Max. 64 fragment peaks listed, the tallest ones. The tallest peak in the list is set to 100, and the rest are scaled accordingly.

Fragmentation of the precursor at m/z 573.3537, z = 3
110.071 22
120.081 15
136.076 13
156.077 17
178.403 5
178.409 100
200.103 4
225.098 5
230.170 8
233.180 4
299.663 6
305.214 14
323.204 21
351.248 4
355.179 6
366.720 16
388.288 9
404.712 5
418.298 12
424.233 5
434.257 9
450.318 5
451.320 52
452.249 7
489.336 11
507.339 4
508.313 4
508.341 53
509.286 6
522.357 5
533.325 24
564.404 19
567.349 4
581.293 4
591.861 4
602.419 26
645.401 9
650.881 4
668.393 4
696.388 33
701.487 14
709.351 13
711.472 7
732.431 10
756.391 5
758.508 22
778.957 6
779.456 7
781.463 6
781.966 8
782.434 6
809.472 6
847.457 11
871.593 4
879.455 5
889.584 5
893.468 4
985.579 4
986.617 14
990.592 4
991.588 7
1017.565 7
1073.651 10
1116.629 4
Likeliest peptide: (+304.21)-LALVGIDSHGK(+304.21) - 99%
Mods: a TMTpro tag on the N-terminus and a TMTpro tag on K11 | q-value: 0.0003 | Source protein: Mediator of RNA polymerase II transcription subunit 16 (MED16, Q9Y2X0) | Observed mass: 1717.039 Da
Matched peaks:
110.071 → immonium H
225.098 → int. SH
305.214 → tag ion
323.204 → y(3)^2+
366.720 → y(4)^2+
418.298 → b(1)
424.233 → y(5)^2+
434.257 → y(10)^3+
451.320 → y(1)
489.336 → b(2)
508.341 → y(2)
509.286 → y(7)^2+
567.349 → precursor-18^3+
602.419 → b(3)
645.401 → y(3)
650.881 → y(10)^2+
701.487 → b(4)
732.431 → y(4)
758.508 → b(5)
847.457 → y(5)
871.593 → b(6)
986.617 → b(7)
1017.565 → y(7)
1073.651 → b(8)
1116.629 → y(8)

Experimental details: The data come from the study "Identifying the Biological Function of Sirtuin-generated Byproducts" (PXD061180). Source organism: Homo sapiens. Sample details: strain: HCT116; material: cell lysate; extract: soluble fraction after 48-58 °C heat gradient; multiplexed treatments: water control, O-acetyl-ADP-ribose, ADP-ribose, nicotinamide, NAD, AMP (1 mM each). The peptides come from proteins digested with trypsin. Instrument: Orbitrap Fusion Lumos; fragmentation: HCD.